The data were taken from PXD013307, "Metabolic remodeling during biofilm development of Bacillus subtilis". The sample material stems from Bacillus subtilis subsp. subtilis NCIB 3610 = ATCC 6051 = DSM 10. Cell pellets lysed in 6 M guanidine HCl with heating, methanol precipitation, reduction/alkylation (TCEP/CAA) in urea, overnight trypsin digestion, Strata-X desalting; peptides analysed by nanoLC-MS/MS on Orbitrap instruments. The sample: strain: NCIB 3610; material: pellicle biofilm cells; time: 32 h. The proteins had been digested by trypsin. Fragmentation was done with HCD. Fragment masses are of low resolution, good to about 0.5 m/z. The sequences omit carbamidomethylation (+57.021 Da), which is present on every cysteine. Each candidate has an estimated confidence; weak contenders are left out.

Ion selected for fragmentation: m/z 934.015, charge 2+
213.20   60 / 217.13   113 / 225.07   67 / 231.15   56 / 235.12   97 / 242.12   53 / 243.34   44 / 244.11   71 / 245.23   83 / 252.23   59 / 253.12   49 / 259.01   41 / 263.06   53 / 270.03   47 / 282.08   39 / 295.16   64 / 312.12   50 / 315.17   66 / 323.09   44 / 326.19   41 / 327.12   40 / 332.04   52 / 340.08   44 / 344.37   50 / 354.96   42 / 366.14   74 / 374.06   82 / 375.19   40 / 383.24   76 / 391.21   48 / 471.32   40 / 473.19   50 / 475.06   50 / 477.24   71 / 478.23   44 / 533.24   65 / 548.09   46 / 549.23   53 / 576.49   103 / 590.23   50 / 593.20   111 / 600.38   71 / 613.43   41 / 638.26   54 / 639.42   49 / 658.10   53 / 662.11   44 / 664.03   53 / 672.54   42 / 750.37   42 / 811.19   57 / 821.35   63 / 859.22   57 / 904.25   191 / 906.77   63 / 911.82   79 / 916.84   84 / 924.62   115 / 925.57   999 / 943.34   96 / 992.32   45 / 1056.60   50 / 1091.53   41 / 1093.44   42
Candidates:
1) RISNETLEIFAPLAHR: 0.99
Mods: none
Calculated mass: 1866.0112 Da
Bonds covered: 7 of 15
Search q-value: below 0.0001
Protein: GTP pyrophosphokinase (relA, O54408)
Protein positions: 162-177
Neutral mass: 1866.015 Da
Residues the ladder does not order: R1-N4, T6-E8, F10-A11, P12-L13, H15-R16
Ion assignments: y2 (312.12); y3 (383.24); y5 (593.20); y8 (924.62); b4 (471.32); b5 (600.38); b8 (943.34); b9 (1056.60); y2-NH3 (295.16); y5-NH3 (576.49); b2-H2O (252.23); b3-NH3 (340.08); a2 (242.12)